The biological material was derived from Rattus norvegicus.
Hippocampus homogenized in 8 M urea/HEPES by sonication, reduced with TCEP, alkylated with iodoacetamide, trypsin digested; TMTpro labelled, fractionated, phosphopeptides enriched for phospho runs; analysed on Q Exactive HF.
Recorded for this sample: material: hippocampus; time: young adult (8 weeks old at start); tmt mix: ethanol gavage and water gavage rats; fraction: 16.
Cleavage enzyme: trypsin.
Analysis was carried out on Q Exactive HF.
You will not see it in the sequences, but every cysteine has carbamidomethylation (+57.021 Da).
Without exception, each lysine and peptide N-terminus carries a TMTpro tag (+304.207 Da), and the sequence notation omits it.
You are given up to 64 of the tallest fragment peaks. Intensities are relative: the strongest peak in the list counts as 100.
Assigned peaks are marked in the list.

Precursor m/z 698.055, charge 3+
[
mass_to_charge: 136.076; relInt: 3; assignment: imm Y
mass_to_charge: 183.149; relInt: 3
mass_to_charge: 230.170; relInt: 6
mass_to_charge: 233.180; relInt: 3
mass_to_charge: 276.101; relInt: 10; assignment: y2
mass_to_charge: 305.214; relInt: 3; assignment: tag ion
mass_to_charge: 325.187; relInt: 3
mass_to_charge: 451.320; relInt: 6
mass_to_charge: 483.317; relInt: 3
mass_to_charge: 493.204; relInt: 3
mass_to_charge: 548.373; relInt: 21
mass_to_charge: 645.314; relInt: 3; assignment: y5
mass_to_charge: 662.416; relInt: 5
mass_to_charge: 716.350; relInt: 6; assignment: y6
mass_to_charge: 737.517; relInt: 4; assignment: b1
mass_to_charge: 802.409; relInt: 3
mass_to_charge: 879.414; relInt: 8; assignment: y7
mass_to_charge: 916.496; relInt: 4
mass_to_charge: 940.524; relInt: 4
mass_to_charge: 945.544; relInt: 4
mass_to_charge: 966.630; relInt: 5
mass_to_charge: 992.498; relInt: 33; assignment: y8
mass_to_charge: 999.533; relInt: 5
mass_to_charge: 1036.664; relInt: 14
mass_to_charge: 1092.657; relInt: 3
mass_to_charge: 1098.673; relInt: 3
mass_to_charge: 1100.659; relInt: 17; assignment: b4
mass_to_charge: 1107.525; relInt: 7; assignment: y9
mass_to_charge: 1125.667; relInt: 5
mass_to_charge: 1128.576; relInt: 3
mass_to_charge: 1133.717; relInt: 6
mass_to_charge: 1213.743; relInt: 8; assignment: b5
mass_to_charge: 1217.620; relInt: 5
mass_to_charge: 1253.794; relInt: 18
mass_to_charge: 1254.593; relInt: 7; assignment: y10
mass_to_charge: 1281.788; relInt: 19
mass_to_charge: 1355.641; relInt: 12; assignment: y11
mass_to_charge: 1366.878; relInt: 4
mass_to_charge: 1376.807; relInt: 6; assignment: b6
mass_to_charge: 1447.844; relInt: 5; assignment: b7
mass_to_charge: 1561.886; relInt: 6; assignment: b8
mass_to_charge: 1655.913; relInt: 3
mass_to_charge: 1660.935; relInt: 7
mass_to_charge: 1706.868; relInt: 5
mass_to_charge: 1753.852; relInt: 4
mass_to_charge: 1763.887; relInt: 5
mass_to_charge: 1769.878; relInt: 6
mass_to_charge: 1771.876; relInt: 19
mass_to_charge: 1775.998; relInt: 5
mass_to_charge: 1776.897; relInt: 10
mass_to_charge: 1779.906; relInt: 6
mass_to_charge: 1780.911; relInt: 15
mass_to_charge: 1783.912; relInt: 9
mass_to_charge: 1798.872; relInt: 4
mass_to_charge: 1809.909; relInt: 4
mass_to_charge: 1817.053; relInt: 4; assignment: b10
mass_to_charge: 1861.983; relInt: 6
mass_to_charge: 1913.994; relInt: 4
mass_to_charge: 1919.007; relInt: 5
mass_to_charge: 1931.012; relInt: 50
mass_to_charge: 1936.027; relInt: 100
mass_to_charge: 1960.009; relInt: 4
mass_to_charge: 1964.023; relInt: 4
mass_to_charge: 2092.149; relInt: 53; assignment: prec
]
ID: KTFDLYANVRPC
Estimated probability: 99%
Chemical formula: C82[13C]14H152N20[15N]4O25S
Calculated mass: 2091.1432 Da
Bond coverage: 9 of 11
Organism: Rattus norvegicus
Termini: one end was not made by the enzyme
Order not fixed by the main ion series: V9-R10, P11-C12